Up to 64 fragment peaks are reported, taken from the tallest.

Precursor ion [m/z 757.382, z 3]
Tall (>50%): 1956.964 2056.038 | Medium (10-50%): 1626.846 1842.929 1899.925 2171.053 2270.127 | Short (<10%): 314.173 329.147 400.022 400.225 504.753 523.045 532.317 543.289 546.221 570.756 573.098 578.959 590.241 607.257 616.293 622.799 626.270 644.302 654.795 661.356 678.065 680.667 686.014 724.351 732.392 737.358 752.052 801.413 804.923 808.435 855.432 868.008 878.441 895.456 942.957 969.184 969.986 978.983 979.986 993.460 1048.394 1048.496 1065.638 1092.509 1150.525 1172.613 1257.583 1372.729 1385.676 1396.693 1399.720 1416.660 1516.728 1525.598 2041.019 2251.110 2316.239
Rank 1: VDVGGSEPASLSYLSFEGATKR (0.99)
Modifications: none; Formula: C99H156N26O35; Calculated mass: 2269.1226 Da; Protein: Exosome complex component RRP40 (EXOSC3, Q9NQT5); Location: 131-152; Species: Homo sapiens; Precursor neutral mass: 2269.124 Da
Fragment matches:
314.173,b3
329.147,int(DVGG)
532.317,y5
626.270,b7-H2O
661.356,y6
686.014,y20 3+
724.351,y21 3+
804.923,y15-H2O 2+
808.435,y7
878.441,y16 2+
895.456,y8
969.986,y19-H2O 2+
978.983,y19 2+
1048.496,b21 2+
1626.846,y15
1842.929,y17
1899.925,y18
1956.964,y19
2056.038,y20
2171.053,y21
2270.127,precursor

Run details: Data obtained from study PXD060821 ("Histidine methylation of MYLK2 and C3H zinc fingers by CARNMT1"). Species in the dataset: Caenorhabditis elegans and Homo sapiens. Acetone-precipitated or gel-excised proteins, reduced/alkylated, trypsin or Lys-C digested, ZipTip C18 cleanup; nanoElute C18 Aurora column, 30 min gradient, timsTOF Pro DDA top 10. Experimental condition: strain: Flp-In T-REx 293 (HEK293-derived). Protein digestion was performed with trypsin. Source instrument: timsTOF Pro.